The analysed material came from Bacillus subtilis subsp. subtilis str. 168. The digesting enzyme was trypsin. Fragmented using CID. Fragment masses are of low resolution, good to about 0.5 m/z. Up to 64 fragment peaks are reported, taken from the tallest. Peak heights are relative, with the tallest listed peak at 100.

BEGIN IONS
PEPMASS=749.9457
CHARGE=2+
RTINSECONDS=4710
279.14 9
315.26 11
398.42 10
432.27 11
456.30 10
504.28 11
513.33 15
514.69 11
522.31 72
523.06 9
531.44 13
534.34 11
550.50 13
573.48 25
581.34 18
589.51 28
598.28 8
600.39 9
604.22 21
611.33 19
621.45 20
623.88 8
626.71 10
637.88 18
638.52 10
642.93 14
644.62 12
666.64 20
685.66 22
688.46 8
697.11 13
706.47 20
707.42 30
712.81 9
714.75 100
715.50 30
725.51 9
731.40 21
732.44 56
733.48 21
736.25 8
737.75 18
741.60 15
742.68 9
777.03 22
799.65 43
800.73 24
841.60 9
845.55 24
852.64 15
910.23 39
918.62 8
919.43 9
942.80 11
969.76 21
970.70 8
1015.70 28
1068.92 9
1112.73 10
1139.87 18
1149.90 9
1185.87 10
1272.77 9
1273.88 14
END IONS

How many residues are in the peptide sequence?
The peptide is 15 residues long.

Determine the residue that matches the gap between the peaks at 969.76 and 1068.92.
The gap equals 99.16 and corresponds to valine (V), which has a residue mass of 99.07.

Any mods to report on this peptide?
The answer is no.

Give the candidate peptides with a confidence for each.
IISGLSEGVIVVQGK
Reliability: 0.99

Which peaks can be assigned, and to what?
y3-NH3 315.26, y5-NH3 513.33, y8 799.65, y8 13C 800.73, b10 969.76, b10 13C 970.70, y10 1015.70, b11 1068.92, y12 1185.87, y13 1272.77

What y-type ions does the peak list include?
y8, y10, y12 and y13.

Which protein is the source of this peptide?
DNA processing protein DprA (dprA, P39813), residues 217 to 231.